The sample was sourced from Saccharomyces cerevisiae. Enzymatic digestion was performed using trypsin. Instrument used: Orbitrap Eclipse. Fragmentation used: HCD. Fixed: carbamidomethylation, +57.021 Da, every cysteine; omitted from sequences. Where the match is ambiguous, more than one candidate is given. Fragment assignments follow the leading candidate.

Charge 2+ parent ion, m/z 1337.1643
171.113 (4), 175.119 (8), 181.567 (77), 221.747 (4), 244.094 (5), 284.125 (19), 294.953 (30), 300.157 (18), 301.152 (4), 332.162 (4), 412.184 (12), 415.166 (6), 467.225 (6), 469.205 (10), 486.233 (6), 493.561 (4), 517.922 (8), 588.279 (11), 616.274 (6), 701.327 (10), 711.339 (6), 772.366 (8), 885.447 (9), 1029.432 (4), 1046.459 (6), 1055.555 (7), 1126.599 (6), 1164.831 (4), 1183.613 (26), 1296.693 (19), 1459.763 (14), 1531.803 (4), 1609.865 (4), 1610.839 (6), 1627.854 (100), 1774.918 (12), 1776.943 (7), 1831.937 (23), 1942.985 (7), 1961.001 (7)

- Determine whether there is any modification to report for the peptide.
  Yes, the peptide is modified: acetylation on K17.

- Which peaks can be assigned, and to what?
  b2 = 171.113, y1 = 175.119, int. DQ = 244.094, int. PAD = 284.125, b3 = 300.157, int. PAY = 332.162, int. PADQ = 412.184, int. GEMP = 415.166, y3 = 467.225, int. PADQG = 469.205, int. PADQGF = 616.274, y5 = 701.327, y6 = 772.366, y7 = 885.447, b10-NH3 = 1029.432, b10 = 1046.459, y8 = 1055.555, y9 = 1126.599, y10 = 1183.613, y11 = 1296.693, y12 = 1459.763, y14-NH3 = 1610.839, y14 = 1627.854, y15 = 1774.918, y16 = 1831.937, y17-NH3 = 1942.985

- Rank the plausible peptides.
  LGEMPADQGFPAYLGAK[Acetyl]LASFYER, almost certain